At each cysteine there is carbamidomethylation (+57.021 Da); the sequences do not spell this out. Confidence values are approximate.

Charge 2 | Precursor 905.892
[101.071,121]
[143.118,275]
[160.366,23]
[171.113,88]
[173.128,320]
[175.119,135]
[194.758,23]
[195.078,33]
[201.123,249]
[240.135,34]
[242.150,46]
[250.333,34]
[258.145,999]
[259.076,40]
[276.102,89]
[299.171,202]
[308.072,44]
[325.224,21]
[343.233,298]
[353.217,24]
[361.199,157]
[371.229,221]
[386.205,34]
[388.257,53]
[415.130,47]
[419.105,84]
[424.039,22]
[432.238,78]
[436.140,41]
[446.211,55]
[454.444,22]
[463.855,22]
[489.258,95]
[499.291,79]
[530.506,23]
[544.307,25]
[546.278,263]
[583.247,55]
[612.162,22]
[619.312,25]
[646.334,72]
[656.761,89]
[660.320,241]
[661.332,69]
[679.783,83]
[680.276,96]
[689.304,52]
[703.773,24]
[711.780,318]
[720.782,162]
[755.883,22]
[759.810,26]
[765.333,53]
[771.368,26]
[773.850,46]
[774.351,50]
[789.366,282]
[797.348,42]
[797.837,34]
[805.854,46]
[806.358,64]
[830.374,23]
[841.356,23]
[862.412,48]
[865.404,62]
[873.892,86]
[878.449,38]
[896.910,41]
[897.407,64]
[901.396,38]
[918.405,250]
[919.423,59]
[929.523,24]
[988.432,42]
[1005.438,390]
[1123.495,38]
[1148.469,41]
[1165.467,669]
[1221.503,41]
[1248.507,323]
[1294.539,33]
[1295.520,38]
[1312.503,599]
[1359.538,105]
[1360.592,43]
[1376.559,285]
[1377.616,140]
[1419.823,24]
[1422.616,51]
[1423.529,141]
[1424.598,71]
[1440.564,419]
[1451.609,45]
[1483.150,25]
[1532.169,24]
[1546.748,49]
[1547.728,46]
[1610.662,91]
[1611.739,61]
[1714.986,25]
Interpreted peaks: b3 at 258.15; y10 at 1165.47; y11 at 1312.50; y12 at 1440.56; y9 at 1005.44; y11-CH4SO at 1248.51; a2 at 173.13; y12-H2O^2 at 711.78; a4 at 343.23; y12-CH4SO at 1376.56; y7 at 789.37; int(LG-CO) at 143.12; y5 at 546.28; y8 at 918.41; b2 at 201.12; y6 at 660.32; b4 at 371.23; int(GIQ) at 299.17; y12^2 at 720.78; y2 at 361.20; y12-NH3 at 1423.53; y1 at 175.12; imm Q at 101.07; y4 at 489.26; y14 at 1610.66; int(QM(+15.99)) at 276.10; y11^2 at 656.76; int(LG) at 171.11; prec-CH4SO^2 at 873.89; b5 at 499.29; y3 at 432.24; b7 at 806.36; y10^2 at 583.25; int(IQ) at 242.15; int(M(+15.99)C) at 308.07; b3-H2O at 240.14; b4-H2O at 353.22
Ranked matches: {"SLGIQM(+15.99)CSEENGGAWR": "99%"}
Modifications: oxidation on M6
Formula: C73H115N23O27S2
Calculated monoisotopic mass: 1809.7774 Da
Share of listed intensity explained: 75%
Bond coverage: 14 of 15
Protein: Thyroglobulin (TG, P01266)
Position in protein: 2029-2044
Neutral mass: 1809.769 Da
Order taken from the database: S1-L2

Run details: Sample organism: Homo sapiens. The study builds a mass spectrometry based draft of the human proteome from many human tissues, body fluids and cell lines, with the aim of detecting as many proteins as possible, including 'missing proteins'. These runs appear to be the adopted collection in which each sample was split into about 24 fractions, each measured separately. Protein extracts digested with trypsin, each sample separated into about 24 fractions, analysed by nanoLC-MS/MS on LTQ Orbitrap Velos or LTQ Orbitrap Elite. These are HCD spectra.